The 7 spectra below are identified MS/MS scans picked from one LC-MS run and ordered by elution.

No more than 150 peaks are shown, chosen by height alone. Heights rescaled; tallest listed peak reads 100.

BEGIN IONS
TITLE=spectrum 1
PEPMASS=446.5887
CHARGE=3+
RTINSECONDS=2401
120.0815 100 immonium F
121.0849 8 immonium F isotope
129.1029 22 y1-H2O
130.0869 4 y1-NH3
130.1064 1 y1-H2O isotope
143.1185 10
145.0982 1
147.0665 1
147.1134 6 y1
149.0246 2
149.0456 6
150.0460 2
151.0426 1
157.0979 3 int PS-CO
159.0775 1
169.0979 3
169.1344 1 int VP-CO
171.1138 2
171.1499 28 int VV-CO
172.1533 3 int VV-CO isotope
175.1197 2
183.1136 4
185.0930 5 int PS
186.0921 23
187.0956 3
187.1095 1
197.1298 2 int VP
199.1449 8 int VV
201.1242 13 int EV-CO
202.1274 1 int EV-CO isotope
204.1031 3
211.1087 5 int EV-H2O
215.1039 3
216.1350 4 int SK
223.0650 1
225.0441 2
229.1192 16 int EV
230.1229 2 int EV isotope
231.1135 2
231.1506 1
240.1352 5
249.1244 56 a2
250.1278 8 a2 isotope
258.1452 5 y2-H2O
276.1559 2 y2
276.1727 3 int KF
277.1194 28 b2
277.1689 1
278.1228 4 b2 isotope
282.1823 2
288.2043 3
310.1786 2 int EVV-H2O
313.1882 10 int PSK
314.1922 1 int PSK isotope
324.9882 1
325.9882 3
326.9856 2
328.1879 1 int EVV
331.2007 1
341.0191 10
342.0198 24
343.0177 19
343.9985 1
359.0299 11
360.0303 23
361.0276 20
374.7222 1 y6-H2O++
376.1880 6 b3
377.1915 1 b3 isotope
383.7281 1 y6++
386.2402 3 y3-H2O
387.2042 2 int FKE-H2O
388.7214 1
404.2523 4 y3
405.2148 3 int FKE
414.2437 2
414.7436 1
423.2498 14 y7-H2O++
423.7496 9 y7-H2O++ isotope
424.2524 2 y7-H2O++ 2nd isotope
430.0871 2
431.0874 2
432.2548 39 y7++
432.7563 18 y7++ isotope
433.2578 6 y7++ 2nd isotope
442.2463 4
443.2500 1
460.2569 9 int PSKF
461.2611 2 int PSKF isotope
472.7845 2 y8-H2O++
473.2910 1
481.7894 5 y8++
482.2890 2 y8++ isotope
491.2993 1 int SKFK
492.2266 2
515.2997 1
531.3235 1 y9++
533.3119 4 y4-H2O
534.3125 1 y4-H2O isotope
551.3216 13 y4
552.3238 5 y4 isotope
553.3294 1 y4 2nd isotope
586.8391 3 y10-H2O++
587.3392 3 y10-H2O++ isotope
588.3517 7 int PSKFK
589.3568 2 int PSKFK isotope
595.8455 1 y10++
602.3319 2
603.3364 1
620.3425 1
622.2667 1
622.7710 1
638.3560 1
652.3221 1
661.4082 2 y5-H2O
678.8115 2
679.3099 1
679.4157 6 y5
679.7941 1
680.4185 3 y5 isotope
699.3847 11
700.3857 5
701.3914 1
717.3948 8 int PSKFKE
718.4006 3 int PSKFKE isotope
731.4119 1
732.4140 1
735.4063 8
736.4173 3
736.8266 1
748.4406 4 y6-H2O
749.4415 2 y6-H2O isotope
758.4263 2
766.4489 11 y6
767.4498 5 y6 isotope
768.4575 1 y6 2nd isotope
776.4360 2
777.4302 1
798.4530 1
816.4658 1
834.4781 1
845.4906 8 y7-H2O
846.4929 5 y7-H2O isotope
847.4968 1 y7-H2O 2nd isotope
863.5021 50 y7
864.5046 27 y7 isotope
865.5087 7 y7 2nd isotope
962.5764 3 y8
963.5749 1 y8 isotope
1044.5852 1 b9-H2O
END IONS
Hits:
* FEVVPSKFKEK | 0.99
PTMs: none
Precursor mass error: +3.9 ppm
Matched intensity: 71%
Backbone bonds with an ion: 10 of 10
Protein match: Probable bifunctional dTTP/UTP pyrophosphatase/methyltransferase protein (ASMTL, O95671)
Position in protein: 35-45
Protein's organism: Homo sapiens
Order not fixed by the main ion series: none

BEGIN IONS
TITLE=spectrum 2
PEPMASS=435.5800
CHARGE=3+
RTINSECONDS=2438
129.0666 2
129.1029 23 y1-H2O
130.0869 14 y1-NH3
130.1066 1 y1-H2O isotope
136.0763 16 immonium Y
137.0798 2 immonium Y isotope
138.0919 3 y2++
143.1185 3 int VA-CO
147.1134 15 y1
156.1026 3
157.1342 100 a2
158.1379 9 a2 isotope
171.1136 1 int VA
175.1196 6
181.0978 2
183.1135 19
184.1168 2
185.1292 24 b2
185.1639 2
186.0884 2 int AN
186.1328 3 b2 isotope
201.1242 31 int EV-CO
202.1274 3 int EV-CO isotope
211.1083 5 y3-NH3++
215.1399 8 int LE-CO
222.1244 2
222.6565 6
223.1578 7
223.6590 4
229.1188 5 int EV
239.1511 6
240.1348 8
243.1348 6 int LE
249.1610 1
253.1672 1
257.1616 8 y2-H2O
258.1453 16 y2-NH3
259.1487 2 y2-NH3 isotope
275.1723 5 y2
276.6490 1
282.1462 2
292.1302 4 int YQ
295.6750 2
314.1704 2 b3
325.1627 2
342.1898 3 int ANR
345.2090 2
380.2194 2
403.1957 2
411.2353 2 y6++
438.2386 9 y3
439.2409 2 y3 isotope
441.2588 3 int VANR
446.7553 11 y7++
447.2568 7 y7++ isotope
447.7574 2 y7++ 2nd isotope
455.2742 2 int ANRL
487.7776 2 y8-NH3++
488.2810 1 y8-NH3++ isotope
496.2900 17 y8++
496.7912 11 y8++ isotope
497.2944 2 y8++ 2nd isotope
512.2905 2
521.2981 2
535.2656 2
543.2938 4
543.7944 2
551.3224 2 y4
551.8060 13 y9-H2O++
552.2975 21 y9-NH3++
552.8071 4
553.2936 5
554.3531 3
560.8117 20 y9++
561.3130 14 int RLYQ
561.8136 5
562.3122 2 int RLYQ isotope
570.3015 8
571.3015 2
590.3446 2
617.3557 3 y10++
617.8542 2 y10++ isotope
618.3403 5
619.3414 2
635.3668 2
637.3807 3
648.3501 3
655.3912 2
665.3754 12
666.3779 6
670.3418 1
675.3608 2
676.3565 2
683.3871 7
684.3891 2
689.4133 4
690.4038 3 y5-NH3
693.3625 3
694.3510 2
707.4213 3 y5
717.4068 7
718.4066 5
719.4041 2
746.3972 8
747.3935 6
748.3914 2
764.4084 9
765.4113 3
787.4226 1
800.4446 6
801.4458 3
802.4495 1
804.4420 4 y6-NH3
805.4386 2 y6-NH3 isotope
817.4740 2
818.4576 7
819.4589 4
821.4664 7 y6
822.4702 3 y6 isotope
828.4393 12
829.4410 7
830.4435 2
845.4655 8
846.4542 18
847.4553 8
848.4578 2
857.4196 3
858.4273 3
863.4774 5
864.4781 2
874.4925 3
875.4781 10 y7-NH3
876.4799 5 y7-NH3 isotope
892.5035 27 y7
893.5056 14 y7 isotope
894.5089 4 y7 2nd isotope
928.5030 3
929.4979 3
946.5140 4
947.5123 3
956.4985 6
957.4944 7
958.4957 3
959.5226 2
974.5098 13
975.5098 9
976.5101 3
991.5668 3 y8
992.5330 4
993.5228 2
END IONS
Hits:
* ALEVANRLYQK | 0.90
PTMs: none
Precursor mass error: -5.1 ppm
Matched intensity: 59%
Backbone bonds with an ion: 10 of 10
Protein match: Probable bifunctional dTTP/UTP pyrophosphatase/methyltransferase protein (ASMTL, O95671)
Position in protein: 66-76
Protein's organism: Homo sapiens
Order not fixed by the main ion series: none

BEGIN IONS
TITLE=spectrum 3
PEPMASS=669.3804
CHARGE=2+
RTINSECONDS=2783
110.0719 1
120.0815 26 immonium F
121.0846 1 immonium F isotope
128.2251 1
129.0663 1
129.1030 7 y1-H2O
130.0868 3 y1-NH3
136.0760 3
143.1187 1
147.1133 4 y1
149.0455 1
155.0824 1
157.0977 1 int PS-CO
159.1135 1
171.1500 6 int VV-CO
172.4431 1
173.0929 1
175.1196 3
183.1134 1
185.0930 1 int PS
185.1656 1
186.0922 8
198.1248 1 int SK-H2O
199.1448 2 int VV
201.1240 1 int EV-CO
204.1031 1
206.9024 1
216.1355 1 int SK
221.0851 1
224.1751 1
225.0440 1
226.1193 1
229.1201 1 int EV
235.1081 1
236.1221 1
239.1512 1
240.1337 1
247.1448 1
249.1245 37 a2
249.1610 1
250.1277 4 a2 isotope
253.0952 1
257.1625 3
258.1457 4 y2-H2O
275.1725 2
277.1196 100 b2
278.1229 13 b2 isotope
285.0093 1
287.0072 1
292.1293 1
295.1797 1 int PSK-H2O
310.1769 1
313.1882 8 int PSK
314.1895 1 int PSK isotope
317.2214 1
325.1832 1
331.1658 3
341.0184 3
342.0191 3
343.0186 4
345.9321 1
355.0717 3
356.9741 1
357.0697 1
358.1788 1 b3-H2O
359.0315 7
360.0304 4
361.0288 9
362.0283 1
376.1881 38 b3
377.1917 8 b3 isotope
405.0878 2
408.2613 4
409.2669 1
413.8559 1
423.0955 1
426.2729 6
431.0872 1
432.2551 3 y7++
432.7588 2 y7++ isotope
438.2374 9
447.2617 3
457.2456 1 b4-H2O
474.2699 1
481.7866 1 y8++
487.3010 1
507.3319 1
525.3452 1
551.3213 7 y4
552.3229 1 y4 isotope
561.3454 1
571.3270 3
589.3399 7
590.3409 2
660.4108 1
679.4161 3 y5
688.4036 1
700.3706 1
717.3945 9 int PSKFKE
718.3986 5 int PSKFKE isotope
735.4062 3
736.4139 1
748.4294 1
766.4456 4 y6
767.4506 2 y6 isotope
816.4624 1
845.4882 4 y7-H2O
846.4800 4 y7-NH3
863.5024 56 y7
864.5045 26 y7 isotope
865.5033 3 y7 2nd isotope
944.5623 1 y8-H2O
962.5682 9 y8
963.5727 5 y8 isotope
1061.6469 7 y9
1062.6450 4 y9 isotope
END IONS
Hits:
* FEVVPSKFKEK | 0.99
PTMs: none
Precursor mass error: +5.3 ppm
Matched intensity: 76%
Backbone bonds with an ion: 7 of 10
Protein match: Probable bifunctional dTTP/UTP pyrophosphatase/methyltransferase protein (ASMTL, O95671)
Position in protein: 35-45
Protein's organism: Homo sapiens
Order not fixed by the main ion series: F1-E2, F8-E10

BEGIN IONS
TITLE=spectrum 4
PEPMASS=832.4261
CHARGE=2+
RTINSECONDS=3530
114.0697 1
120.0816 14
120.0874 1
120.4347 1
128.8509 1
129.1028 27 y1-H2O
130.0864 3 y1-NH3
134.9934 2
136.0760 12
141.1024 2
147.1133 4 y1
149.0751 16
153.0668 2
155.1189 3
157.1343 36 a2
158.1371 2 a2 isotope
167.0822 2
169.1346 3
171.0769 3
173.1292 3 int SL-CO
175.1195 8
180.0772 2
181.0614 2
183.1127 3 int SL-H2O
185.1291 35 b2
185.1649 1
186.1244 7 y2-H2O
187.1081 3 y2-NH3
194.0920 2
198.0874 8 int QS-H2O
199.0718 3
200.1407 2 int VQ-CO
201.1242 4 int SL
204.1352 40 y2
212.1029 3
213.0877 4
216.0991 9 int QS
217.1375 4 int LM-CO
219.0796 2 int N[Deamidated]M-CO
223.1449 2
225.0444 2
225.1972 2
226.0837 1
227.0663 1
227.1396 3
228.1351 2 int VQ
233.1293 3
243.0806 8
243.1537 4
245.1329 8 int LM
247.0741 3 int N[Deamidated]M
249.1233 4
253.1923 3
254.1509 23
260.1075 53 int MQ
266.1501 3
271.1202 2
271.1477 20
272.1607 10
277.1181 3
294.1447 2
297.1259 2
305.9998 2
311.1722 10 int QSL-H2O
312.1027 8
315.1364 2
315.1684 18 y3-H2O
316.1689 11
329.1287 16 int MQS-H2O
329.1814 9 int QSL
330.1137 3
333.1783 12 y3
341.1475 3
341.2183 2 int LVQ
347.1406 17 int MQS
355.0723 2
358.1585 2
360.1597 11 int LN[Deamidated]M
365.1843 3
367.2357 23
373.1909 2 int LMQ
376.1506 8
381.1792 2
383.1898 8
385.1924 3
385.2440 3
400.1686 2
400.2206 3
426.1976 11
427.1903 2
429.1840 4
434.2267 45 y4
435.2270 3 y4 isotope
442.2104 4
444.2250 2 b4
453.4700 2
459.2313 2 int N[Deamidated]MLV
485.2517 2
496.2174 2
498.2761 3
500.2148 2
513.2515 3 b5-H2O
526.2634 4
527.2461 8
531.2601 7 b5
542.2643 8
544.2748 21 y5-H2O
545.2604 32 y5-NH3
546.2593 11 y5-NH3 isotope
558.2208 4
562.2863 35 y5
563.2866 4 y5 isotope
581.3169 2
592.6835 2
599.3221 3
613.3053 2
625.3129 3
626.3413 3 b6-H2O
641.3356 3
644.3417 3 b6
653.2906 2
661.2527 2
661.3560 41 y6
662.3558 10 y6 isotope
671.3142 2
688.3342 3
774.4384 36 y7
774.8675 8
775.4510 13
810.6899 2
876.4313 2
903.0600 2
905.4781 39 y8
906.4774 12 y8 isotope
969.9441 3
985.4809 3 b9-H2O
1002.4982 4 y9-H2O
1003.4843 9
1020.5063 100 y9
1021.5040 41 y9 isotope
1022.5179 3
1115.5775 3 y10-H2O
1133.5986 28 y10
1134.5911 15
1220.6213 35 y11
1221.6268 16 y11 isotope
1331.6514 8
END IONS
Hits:
* ALMQSLN[Deamidated]MLVQTEGK | 0.99
PTMs: deamidation on N7
Precursor mass error: +3.3 ppm
Matched intensity: 68%
Backbone bonds with an ion: 12 of 14
Protein match: Probable bifunctional dTTP/UTP pyrophosphatase/methyltransferase protein (ASMTL, O95671)
Position in protein: 569-583
Protein's organism: Homo sapiens
Order not fixed by the main ion series: A1-L2, M3-Q4

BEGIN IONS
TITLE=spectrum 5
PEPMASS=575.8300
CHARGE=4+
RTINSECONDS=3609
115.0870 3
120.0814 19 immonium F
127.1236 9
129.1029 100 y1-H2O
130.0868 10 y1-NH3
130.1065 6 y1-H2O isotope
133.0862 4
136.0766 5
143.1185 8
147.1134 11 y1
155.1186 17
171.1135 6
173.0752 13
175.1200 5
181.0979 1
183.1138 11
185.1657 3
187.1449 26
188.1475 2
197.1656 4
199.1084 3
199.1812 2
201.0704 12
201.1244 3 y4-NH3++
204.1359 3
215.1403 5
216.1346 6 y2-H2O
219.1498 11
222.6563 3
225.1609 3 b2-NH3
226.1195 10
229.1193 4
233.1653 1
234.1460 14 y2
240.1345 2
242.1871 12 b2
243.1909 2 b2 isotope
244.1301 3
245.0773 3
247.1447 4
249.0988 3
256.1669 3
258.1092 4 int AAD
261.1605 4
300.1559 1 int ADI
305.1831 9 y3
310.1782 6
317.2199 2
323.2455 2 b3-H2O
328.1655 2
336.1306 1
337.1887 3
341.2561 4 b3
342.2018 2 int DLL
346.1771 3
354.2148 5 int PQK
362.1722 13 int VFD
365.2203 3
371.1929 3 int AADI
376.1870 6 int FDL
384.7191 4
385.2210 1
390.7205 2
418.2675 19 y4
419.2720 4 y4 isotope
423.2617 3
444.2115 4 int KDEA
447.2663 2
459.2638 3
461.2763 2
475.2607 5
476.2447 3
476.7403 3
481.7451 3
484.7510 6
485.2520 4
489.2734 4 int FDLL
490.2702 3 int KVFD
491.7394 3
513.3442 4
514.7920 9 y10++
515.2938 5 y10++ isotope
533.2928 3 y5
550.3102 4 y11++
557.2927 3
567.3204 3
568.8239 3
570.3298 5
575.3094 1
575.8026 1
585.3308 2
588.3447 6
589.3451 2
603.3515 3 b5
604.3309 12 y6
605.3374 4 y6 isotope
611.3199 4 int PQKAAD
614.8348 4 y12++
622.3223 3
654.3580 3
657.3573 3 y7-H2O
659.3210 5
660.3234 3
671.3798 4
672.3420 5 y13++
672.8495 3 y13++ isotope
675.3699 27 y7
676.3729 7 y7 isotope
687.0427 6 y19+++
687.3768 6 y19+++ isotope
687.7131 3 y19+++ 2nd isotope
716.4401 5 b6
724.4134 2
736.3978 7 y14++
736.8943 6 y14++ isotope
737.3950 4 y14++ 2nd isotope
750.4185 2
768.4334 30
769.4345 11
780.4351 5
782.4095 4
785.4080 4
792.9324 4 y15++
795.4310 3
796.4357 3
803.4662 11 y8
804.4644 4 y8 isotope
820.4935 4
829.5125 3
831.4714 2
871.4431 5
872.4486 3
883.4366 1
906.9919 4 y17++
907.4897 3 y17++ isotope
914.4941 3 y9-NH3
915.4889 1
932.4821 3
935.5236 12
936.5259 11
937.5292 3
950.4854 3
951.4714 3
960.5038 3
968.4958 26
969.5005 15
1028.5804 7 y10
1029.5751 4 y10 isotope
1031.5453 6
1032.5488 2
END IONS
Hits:
* LKVFDLLKDEAPQKAADIASK | 0.99
PTMs: none
Precursor mass error: +5.3 ppm
Matched intensity: 48%
Backbone bonds with an ion: 18 of 20
Protein match: Probable bifunctional dTTP/UTP pyrophosphatase/methyltransferase protein (ASMTL, O95671)
Position in protein: 307-327
Protein's organism: Homo sapiens
Order not fixed by the main ion series: L1-K2, P12-Q13

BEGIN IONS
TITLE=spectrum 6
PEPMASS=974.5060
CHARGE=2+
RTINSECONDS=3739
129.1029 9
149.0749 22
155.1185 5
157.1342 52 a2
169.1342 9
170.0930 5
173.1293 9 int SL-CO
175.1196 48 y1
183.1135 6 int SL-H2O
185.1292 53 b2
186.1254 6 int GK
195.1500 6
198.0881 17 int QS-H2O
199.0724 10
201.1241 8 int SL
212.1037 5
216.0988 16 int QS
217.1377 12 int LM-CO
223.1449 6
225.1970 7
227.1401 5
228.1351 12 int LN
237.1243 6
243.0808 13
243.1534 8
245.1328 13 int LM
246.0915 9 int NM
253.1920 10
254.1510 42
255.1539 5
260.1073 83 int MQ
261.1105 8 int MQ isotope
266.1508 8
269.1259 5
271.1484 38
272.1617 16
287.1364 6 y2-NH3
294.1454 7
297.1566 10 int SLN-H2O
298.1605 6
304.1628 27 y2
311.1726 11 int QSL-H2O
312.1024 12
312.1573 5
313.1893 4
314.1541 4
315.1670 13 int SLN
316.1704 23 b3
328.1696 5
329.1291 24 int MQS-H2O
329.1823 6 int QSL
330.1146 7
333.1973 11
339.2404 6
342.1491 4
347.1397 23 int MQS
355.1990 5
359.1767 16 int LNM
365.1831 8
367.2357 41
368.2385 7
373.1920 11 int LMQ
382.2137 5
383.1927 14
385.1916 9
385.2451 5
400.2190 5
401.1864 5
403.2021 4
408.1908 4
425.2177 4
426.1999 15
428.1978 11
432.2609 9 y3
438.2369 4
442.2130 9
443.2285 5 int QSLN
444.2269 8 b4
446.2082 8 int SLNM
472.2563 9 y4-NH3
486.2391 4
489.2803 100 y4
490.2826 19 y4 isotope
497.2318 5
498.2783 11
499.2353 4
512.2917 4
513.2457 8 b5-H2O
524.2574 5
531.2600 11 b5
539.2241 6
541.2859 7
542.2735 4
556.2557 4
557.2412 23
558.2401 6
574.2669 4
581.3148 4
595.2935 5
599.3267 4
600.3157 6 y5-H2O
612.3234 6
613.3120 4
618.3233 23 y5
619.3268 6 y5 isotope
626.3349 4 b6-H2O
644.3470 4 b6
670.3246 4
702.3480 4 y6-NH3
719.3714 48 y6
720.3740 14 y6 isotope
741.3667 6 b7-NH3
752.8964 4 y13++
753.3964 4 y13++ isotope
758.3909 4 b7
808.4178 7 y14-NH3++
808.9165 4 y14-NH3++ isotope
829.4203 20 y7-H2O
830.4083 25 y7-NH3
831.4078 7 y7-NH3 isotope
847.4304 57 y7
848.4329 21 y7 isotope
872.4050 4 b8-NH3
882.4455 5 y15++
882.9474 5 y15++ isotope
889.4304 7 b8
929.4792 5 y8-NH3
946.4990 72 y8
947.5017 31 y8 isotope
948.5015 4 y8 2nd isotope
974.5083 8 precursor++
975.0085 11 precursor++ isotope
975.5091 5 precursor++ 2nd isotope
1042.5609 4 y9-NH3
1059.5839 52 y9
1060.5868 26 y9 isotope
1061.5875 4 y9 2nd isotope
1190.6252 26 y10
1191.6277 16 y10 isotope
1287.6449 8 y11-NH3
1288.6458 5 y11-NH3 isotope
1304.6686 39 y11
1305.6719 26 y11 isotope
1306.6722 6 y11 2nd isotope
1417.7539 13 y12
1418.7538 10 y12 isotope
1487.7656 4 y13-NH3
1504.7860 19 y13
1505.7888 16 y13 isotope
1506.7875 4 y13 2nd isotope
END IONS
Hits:
* ALMQSLNMLVQTEGKER | 0.99
PTMs: none
Precursor mass error: +2.9 ppm
Matched intensity: 71%
Backbone bonds with an ion: 15 of 16
Protein match: Probable bifunctional dTTP/UTP pyrophosphatase/methyltransferase protein (ASMTL, O95671)
Position in protein: 569-585
Protein's organism: Homo sapiens
Order not fixed by the main ion series: A1-L2

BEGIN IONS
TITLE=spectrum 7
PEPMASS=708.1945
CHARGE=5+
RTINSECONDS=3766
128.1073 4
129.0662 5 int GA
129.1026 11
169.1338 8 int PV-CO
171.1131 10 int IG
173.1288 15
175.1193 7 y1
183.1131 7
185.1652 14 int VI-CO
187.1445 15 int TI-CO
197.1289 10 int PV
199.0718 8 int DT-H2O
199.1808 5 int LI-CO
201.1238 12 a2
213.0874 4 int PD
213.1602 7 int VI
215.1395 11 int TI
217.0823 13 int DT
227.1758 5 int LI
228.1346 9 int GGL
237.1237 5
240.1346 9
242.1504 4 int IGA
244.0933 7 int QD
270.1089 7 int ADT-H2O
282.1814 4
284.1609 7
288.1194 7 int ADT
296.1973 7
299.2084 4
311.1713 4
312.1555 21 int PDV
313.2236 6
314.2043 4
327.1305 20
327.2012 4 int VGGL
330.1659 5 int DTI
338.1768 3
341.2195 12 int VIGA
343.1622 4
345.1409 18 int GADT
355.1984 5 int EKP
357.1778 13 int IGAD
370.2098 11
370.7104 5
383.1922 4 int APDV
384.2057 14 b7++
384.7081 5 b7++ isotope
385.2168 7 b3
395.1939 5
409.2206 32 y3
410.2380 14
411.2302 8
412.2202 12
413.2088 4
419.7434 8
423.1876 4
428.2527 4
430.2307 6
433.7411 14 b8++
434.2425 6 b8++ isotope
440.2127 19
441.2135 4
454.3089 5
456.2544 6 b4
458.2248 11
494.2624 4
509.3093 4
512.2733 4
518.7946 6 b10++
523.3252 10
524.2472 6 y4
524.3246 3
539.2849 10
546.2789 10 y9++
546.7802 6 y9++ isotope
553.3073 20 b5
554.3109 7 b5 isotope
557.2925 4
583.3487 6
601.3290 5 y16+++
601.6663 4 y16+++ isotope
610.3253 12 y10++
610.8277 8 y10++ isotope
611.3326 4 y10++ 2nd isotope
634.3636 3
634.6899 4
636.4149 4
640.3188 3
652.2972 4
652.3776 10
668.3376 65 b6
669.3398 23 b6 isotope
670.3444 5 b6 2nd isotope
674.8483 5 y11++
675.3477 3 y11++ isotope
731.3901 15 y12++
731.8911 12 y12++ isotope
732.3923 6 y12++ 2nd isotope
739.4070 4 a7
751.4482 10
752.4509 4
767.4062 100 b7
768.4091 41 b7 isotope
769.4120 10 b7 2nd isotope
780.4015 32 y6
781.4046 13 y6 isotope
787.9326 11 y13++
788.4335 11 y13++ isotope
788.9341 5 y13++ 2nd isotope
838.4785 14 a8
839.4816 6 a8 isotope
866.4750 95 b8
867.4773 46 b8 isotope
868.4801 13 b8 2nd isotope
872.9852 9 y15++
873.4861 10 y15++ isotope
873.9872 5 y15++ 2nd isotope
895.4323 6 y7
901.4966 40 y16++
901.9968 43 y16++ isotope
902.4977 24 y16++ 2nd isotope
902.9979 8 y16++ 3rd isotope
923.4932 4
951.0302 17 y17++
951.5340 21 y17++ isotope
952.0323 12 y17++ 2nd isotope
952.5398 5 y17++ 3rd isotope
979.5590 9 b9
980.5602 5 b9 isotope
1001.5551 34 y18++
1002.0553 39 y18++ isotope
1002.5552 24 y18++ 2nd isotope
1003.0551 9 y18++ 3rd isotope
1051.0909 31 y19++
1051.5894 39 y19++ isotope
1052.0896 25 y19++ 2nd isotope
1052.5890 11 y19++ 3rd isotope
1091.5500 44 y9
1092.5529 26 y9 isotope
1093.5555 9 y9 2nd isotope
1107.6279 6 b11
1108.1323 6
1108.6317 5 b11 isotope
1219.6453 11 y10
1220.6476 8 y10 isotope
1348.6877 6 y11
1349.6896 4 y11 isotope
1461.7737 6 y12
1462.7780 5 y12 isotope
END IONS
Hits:
* DLRAPDVVIGADTIVTVGGLILEKPVDKQDAYR | 0.99
PTMs: none
Precursor mass error: +3.1 ppm
Matched intensity: 82%
Backbone bonds with an ion: 24 of 32
Protein match: Probable bifunctional dTTP/UTP pyrophosphatase/methyltransferase protein (ASMTL, O95671)
Position in protein: 77-109
Protein's organism: Homo sapiens
Order not fixed by the main ion series: D1-R3, D12-I14, G19-L20, P25-V26, K28-Q29, A31-Y32

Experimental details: Sample: Homo sapiens. The proteins had been digested by trypsin. Peptide fragmentation: HCD.